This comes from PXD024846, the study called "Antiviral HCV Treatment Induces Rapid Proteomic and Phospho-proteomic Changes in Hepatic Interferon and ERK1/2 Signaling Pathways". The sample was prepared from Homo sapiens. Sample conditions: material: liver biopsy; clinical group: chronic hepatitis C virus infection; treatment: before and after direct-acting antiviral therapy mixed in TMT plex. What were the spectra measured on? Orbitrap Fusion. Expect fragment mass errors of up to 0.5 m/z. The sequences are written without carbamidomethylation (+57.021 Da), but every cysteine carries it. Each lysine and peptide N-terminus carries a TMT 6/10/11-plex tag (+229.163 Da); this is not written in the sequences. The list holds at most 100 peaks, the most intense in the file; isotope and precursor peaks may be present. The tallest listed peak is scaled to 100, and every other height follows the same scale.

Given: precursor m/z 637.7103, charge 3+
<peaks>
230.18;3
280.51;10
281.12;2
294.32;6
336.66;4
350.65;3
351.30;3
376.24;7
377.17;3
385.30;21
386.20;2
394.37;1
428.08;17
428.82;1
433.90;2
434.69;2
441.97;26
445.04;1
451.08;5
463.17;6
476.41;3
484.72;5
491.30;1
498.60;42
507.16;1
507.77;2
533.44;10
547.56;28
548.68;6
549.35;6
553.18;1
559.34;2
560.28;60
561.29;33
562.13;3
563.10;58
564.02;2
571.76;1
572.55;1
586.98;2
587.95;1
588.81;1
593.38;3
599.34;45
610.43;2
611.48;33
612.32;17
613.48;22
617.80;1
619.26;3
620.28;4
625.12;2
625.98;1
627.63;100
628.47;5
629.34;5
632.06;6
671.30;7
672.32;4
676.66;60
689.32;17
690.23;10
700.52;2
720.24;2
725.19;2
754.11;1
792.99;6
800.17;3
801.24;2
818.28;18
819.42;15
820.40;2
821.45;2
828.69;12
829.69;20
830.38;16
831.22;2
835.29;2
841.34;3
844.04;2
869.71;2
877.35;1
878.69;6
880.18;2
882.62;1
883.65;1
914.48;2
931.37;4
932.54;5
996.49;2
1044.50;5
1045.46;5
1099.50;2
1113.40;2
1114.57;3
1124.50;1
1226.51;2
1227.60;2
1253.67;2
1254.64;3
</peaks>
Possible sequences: {"KIS[Phospho]ILEEPSK": "99%"}
Mods: phosphorylation on S3
Molecular formula: C75[13C]12H151N15[15N]3O26P
Share of listed intensity explained: 58%
Neutral mass: 1910.109 Da
Ion assignments: 627.63 is b7-98^2, 676.66 is b7^2, 560.28 is y3, 563.10 is b6-98^2, 498.60 is b5-98^2, 611.48 is b6^2, 547.56 is b5^2, 441.97 is b4-98^2, 385.30 is b3-98^2, 818.28 is y5, 689.32 is y4, 280.51 is y3^2, 690.23 is y4 iso1, 671.30 is y4-18, 376.24 is y1, 294.32 is b1^2, 463.17 is y2, 1044.50 is y7, 931.37 is y6, 350.65 is b2^2, 559.34 is a1